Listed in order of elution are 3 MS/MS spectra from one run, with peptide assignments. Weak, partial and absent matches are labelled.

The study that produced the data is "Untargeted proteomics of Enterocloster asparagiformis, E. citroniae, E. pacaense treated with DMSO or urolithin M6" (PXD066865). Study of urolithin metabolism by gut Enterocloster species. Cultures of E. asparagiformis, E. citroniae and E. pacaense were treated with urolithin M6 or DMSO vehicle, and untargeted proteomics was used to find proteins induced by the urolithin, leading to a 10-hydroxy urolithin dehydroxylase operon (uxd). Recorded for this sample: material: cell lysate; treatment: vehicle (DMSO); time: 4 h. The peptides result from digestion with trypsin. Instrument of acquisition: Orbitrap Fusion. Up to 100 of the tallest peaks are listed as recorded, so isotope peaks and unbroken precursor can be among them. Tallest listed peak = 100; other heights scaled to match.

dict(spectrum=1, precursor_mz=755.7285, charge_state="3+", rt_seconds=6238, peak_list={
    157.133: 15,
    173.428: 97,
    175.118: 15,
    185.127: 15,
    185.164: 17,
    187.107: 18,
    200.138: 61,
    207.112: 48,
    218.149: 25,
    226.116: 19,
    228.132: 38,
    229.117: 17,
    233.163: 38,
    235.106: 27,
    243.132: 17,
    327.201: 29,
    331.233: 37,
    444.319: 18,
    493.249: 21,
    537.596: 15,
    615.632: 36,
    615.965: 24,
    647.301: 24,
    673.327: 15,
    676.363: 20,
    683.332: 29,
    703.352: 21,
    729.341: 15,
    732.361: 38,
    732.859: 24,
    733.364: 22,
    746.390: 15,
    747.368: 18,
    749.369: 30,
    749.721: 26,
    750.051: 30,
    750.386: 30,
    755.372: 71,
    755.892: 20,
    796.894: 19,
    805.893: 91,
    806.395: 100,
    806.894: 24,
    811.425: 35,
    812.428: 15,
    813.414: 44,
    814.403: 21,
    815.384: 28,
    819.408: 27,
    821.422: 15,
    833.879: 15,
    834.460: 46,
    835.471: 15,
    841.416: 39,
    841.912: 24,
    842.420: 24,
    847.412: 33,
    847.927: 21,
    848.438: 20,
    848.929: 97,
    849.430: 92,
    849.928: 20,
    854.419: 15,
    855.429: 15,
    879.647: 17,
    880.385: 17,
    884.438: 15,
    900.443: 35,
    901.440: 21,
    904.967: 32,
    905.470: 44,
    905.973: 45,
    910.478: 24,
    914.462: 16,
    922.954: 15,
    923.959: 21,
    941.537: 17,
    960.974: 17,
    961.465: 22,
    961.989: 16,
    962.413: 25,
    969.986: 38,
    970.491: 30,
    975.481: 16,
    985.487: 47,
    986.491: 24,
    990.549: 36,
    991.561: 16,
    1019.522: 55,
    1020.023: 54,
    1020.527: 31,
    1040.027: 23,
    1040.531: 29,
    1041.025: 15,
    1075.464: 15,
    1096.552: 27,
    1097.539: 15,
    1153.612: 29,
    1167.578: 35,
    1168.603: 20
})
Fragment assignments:
226.12 → b2-H2O
493.25 → b10++
676.36 → y13++
683.33 → y6
749.72 → parent-H2O+++
750.05 → parent-H2O+++ 13C
750.39 → parent-H2O+++ 13C2
811.43 → y7
812.43 → y7 13C
815.38 → b8
848.93 → b17++
849.43 → b17++ 13C
849.93 → b17++ 13C2
904.97 → y18++
905.47 → y18++ 13C
905.97 → y18++ 13C2
910.48 → y8
914.46 → b9
985.49 → b10
986.49 → b10 13C
1040.03 → y21++
1040.53 → y21++ 13C
1041.03 → y21++ 13C2
1096.55 → y10
1167.58 → y11
Match: K[Carboxymethyl]GNVTAADVAIADAVKNTSFSK
Chance of being right: 0.40
Alternative assignments: something else, 0.60

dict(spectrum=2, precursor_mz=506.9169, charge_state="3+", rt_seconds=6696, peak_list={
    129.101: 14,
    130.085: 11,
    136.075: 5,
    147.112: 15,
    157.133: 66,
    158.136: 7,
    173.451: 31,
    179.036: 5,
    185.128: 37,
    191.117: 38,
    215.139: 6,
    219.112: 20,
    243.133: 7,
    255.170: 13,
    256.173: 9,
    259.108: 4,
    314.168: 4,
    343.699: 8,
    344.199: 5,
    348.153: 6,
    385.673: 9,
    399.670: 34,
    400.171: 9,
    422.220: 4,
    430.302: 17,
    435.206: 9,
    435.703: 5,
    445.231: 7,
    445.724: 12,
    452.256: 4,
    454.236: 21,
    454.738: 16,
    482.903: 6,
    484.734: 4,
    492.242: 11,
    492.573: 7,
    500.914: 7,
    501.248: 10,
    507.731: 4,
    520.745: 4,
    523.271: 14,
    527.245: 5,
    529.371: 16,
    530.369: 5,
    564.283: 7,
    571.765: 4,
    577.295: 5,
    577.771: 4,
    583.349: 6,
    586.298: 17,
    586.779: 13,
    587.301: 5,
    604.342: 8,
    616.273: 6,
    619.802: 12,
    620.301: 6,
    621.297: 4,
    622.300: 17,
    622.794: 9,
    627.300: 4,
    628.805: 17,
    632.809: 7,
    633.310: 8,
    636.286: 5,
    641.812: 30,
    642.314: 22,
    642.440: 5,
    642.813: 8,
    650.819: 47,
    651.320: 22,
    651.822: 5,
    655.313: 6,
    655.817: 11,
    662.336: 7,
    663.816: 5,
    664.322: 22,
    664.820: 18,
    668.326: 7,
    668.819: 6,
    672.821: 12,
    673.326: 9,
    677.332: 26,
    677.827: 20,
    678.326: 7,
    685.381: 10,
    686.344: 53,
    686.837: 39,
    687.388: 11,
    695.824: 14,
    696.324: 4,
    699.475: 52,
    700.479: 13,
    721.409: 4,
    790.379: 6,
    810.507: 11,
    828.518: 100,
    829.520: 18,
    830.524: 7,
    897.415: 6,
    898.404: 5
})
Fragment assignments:
129.10 → y1-H2O
130.09 → y1-NH3
147.11 → y1
191.12 → a2
219.11 → b2
314.17 → int AEL
348.15 → b3
422.22 → y4
435.70 → y8-H2O++
500.91 → parent-H2O+++
501.25 → parent-NH3+++
520.75 → y10-H2O++
523.27 → y5
577.30 → y11-H2O++
586.30 → y11++
604.34 → y6-H2O
641.81 → y12-H2O++
642.31 → y12-H2O++ 13C
642.81 → y12-H2O++ 13C2
650.82 → y12++
651.32 → y12++ 13C
651.82 → y12++ 13C2
677.33 → y13-H2O++
677.83 → y13-H2O++ 13C
678.33 → y13-H2O++ 13C2
686.34 → y13++
721.41 → y7
897.42 → b8
Match: FAELLGEVVTSSTK, carrying a calcium ion in place of two protons (+37.947 Da) at an undetermined site
Chance of being right: 0.90
Alternative assignments: nothing close

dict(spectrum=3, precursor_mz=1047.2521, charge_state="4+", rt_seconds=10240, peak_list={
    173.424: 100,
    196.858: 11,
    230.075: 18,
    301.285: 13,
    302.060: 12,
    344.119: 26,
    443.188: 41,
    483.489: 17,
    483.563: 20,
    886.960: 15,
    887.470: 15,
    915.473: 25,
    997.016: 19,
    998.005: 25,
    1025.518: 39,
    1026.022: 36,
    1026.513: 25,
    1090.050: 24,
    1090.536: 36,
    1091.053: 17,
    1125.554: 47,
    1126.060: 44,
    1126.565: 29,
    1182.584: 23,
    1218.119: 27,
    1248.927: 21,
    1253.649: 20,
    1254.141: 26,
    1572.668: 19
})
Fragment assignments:
230.08 → b2
344.12 → b3
443.19 → b4
886.96 → y16++
915.47 → y17++
997.02 → y18++
1025.52 → y19++
1026.02 → y19++ 13C
1090.05 → y20++
1125.55 → y21++
1126.06 → y21++ 13C
1126.57 → y21++ 13C2
Match: DNNVPTFGYDANSDAVAAIAEGYGGTISQHADVQAYLTLR as its M+1 isotope
Chance of being right: 0.60
Alternative assignments: something else, 0.40